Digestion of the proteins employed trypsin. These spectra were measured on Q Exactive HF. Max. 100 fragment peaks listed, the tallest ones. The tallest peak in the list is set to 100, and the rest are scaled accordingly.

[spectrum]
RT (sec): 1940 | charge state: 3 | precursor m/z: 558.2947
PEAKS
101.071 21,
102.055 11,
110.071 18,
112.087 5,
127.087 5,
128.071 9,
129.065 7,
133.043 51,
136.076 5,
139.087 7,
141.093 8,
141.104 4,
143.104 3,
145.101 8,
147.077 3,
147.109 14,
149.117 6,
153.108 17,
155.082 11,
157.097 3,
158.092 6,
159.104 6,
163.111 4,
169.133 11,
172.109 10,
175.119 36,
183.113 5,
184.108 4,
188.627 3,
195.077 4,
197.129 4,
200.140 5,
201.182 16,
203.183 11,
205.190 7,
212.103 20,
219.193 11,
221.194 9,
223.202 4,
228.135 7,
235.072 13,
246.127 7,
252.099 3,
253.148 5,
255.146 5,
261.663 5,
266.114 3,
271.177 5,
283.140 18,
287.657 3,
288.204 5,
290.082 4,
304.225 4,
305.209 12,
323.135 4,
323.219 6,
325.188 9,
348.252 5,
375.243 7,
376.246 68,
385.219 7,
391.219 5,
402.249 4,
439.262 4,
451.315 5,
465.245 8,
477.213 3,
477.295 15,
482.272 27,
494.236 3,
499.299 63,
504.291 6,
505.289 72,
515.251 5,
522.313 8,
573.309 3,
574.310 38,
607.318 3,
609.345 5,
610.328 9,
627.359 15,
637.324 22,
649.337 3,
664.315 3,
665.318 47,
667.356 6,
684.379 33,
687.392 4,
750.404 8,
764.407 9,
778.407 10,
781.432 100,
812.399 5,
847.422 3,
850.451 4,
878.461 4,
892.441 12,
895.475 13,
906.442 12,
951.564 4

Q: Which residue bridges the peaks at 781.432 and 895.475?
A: The difference is 114.043, which corresponds to asparagine (N), residue mass 114.043.

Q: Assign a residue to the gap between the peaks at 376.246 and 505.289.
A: For a gap of 129.043, the match is glutamate (E), with residue mass 129.043.

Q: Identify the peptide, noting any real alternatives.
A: (itraq8)-AEC(cam)LNPGQPNIR
Assignment confidence: 0.99

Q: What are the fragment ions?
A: y1 175.119, y2 288.204, y3 402.249, y4 499.299, y5 627.359, y6 684.379, y7 781.432, y7²⁺ 391.219, y8 895.475, b1 376.246, b2 505.289, b3 665.318, b4 778.407, b5 892.441, y1-NH3 158.092, y2-NH3 271.177, y3-NH3 385.219, y4-NH3 482.272, y5-NH3 610.328, y6-NH3 667.356, y7-NH3 764.407, y8-NH3 878.461, a1 348.252, a2 477.295, a3 637.324, int PG-CO 127.087, int PG 155.082, int NP-CO 184.108, int LN-CO 200.140, int NP 212.103, int LN 228.135, int PGQ 283.140, int EC(cam) 290.082, int LNP 325.188, int PGQPN 494.236, int PGQPNI 607.318, Imm-Q 101.071, Imm-E 102.055, Imm-R-NH3 112.087, Imm-C(cam) 133.043